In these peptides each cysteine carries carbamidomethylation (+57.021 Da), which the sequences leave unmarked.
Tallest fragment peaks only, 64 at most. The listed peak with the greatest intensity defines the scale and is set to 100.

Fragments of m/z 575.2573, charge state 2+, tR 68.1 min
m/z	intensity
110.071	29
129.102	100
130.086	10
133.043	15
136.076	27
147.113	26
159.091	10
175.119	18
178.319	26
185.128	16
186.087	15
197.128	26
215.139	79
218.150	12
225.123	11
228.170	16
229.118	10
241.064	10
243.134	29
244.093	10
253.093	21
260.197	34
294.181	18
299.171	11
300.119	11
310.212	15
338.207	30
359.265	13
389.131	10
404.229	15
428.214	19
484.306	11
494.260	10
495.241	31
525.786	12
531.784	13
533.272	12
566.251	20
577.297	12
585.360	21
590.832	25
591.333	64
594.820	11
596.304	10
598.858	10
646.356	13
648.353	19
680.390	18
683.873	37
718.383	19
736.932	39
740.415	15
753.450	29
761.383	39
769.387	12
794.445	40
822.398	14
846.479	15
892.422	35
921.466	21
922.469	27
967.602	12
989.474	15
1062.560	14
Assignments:
147.113: y1
218.150: y2
404.229: y3
533.272: y4
646.356: y5
761.383: y6
892.422: y7
989.474: y8
495.241: y8^2+
389.131: b3
129.102: y1-18
130.086: y1-17
133.043: a1
566.251: precursor-18^2+
159.091: imm W
Sequence: CPMDIEWAK
Estimated confidence: very high
PTMs: only the fixed ones; Elemental formula: C50H76N12O15S2; Precursor error: +0.5 ppm; Explained intensity: 26%; Observed mass: 1148.500 Da; Order not fixed by the main ion series: none

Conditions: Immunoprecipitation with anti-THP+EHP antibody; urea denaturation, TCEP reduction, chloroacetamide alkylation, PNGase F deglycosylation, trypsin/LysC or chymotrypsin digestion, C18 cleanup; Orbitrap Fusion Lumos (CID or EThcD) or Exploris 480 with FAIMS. Recorded for this sample: organism: Homo sapiens; method: Orbitrap Fusion Lumos, trypsin digest, EThcD. Enzymatic digestion was performed using trypsin. Fragmentation type: HCD.